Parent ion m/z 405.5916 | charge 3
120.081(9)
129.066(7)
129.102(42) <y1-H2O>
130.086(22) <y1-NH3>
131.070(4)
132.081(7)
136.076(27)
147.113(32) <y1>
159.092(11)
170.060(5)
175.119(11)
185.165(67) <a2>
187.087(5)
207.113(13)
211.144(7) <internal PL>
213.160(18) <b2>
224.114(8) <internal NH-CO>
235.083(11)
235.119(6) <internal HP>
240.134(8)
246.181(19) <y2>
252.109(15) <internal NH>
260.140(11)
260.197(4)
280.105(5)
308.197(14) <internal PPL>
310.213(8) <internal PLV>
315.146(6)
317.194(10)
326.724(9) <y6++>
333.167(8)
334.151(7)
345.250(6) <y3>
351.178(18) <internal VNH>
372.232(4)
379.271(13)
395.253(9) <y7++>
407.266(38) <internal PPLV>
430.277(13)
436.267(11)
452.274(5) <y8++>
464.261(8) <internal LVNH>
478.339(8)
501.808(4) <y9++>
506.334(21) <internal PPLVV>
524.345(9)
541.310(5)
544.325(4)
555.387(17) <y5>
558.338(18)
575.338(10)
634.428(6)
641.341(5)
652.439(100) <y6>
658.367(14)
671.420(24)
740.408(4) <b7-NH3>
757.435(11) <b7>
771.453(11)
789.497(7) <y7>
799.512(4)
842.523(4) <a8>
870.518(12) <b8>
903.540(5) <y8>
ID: VLVNHPPLVVK (0.99)
PTMs: none | Monoisotopic mass: 1213.7547 Da | Explained intensity: 62% | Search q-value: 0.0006 | Neutral mass: 1213.753 Da | Residues whose order the peaks leave open: V1-L2

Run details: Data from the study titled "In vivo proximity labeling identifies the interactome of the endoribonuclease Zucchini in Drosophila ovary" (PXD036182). Derived from Drosophila melanogaster. Sample details: material: ovary; genotype: transgenic Zucchini-TurboID; treatment: bait: Zucchini-TurboID; extract: streptavidin-enriched biotinylated peptides. The protease used was trypsin. Fragmentation: HCD; instrument: Orbitrap Eclipse.